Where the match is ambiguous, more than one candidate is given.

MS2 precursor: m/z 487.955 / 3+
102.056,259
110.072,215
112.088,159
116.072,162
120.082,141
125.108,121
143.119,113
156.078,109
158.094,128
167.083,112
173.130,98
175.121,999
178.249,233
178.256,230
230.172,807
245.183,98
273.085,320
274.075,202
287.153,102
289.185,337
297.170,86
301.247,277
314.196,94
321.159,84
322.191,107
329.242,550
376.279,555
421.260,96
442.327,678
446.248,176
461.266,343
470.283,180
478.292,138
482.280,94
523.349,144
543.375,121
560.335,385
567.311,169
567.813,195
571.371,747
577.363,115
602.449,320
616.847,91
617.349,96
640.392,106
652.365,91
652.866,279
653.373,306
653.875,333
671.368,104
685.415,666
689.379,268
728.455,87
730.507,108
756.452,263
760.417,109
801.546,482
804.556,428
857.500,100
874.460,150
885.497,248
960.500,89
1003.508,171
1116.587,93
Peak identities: 175.121 y1 +R; 478.292 y3 +FR; 577.363 y4 +V; 289.185 y4²⁺; 446.248 y7²⁺ +NAE; 567.311 y9²⁺ +LE; 329.242 b1 +(+229.16)-V; 442.327 b2 +L; 571.371 b3 +E; 685.415 b4 +N; 756.452 b5 +A; 885.497 b6 +E; 158.094 y1-NH3; 314.196 y2-NH3; 461.266 y3-NH3; 560.335 y4-NH3; 689.379 y5-NH3; 760.417 y6-NH3; 874.460 y7-NH3; 1003.508 y8-NH3; 1116.587 y9-NH3; 301.247 a1; 543.375 a3; 728.455 a5; 857.500 a6; 482.280 parent-NH3³⁺; 102.056 immonium E; 112.088 immonium R-NH3; 120.082 immonium F; 230.172 tag ion; 567.813 y9²⁺ 13C
Proposed peptide: (+229.16)-VLENAEVFRR
Match confidence: high
Calculated monoisotopic mass: 1460.8303 Da
Matched intensity: 59%
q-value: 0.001
Neutral mass: 1460.843 Da

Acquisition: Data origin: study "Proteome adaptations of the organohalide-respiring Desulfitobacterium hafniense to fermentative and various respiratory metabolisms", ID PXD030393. Material from Desulfitobacterium hafniense DCB-2 was analysed. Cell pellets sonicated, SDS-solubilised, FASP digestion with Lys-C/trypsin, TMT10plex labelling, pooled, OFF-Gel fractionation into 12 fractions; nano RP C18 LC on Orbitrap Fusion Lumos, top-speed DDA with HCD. Digest: trypsin. Acquired on Orbitrap Fusion Lumos with HCD.